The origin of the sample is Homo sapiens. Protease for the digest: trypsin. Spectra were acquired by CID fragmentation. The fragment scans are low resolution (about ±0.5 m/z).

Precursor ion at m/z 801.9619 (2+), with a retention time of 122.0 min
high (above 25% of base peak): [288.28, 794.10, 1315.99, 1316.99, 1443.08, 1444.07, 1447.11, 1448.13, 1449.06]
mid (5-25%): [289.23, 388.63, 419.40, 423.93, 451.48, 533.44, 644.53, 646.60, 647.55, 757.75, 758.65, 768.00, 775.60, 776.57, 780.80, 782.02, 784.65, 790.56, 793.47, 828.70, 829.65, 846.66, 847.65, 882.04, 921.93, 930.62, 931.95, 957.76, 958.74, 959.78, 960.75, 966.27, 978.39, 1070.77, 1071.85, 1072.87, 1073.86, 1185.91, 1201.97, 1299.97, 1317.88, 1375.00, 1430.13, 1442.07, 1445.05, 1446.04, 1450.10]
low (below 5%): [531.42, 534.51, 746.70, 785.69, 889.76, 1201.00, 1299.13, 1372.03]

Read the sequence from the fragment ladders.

Charge 2+ and m/z 801.9619 put the neutral mass of the precursor at 1601.909 Da.

y ions: C-terminus first, starting mass water plus a proton (19.018):
y2 288.28: +269.26 = tentatively L/I + R, order unknown
y4 531.42: +243.14 = tentatively D + Q, or E + N, or G + W, or R + S, order unknown
y5 644.53: +113.11 = L/I
y7 828.70: +184.17 = tentatively A + L/I, or P + S, order unknown
y8 957.76: +129.06 = E
y9 1070.77: +113.01 = L/I
MH+ minus the last y ion: 532.15 = tentatively D + L/I, or E + V, or M + P, or N + N, after taking off the terminal +304.21, order unknown

The b ions, taken from the N-terminus, build up from a proton (1.007):
b1 419.40: +418.39 = N with the terminal +304.21
b2 533.44: +114.04 = N
b3 646.60: +113.16 = L/I
b4 775.60: +129.00 = E
b5 846.66: +71.06 = A
b6 959.78: +113.12 = L/I
b7 1072.87: +113.09 = L/I
b8 1201.00: +128.13 = Q
b9 1315.99: +114.99 = D
Step from the last b ion to MH+ less water: 268.92 = tentatively L/I + R, order unknown

Sequence with mass gaps: (tmtpro)-NNLEALLQD<gap 269.26>. Any L could be I.

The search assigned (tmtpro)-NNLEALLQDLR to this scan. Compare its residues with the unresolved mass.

LR accounts for the 269.26 gap (calc. 269.185).
Calculated mass 1601.906 Da; observed 1601.909 Da.

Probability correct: 0.99
Ion assignments: 288.28 y2, 531.42 y4, 644.53 y5, 828.70 y7, 957.76 y8, 1070.77 y9, 419.40 b1, 533.44 b2, 646.60 b3, 775.60 b4, 846.66 b5, 959.78 b6, 1072.87 b7, 1201.00 b8, 1315.99 b9, 829.65 b5-NH3